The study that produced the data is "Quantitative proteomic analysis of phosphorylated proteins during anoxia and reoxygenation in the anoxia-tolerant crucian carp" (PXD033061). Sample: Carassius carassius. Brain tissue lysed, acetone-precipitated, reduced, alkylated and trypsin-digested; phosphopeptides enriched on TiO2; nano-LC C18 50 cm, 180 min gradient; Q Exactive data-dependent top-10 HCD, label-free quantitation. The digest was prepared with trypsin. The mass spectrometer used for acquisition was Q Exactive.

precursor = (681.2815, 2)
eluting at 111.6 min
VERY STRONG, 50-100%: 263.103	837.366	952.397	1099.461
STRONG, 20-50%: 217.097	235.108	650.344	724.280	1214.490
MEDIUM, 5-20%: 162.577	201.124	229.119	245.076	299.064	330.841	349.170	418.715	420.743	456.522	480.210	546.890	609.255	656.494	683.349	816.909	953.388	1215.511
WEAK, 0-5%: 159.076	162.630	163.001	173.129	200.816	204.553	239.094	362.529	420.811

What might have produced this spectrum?
FDFDLDEMSDK, 99%

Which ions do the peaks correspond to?
1099.461 -> y9, 837.366 -> y7, 263.103 -> b2, 952.397 -> y8, 1214.490 -> y10, 235.108 -> a2, 724.280 -> y6, 609.255 -> y5, 349.170 -> y3, 201.124 -> int. DL-28, 480.210 -> y4, 229.119 -> int. DL, 245.076 -> int. DE